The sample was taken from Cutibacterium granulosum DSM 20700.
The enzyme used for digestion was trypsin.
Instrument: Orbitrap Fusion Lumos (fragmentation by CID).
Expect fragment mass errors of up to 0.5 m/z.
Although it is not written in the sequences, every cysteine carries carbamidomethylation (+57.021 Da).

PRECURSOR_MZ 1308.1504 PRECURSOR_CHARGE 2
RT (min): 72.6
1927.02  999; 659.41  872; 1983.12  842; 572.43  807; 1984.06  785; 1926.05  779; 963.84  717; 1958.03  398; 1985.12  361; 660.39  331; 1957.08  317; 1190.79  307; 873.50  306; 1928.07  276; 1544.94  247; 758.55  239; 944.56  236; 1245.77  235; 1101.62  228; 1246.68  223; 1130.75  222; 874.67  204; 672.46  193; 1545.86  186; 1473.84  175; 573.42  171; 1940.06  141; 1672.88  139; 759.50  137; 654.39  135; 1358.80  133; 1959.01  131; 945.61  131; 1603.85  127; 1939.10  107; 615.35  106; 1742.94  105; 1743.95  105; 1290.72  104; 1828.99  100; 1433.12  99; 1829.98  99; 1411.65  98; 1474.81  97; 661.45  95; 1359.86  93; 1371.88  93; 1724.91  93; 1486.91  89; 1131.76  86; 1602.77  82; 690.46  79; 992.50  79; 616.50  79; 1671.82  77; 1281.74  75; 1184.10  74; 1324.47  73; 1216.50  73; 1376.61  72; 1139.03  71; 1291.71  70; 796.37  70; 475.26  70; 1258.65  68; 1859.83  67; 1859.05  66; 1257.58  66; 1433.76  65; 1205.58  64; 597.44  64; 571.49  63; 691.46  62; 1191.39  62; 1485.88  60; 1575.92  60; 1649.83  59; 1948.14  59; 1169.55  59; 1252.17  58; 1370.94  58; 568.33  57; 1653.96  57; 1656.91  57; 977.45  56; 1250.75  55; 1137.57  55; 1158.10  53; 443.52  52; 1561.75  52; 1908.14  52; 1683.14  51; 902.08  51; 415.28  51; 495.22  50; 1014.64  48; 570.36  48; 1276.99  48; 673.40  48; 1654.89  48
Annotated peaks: y5 at 475.26, y6 at 572.43, y7 at 659.41, y8 at 758.55, y9 at 873.50, y10 at 944.56, y11 at 1130.75, y12 at 1245.77, y13 at 1358.80, y14 at 1473.84, y15 at 1602.77, y17 at 1828.99, y18 at 1926.05, y18^2+ at 963.84, y19 at 1983.12, b4 at 415.28, b7 at 690.46, b13 at 1370.94, b14 at 1485.88, b15 at 1671.82, b16 at 1742.94, b18 at 1957.08, y18-H2O at 1908.14, b7-H2O at 672.46, b15-H2O at 1653.96, b16-H2O at 1724.91, b18-H2O at 1939.10, y6 isotope at 573.42, y7 isotope at 660.39, b7-H2O isotope at 673.40, y8 isotope at 759.50, y9 isotope at 874.67, y10 isotope at 945.61, y11 isotope at 1131.76, y12 isotope at 1246.68, y13 isotope at 1359.86, y14 isotope at 1474.81, b16 isotope at 1743.95, y17 isotope at 1829.98, y18 isotope at 1927.02, b18 isotope at 1958.03, y19 isotope at 1984.06
Top candidate: TTVIFAGPPEEDIDWADVSPGASLK (confidence 99%)
PTMs: none
Precursor error: +2.3 ppm
Bond coverage: 15 of 24
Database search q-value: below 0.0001
Protein: Leucine--tRNA ligase (leuS, U1EW46)
Observed mass: 2614.286 Da
Order not shown by the fragments: T1-I4, F5-A6, P9-E10, G21-K25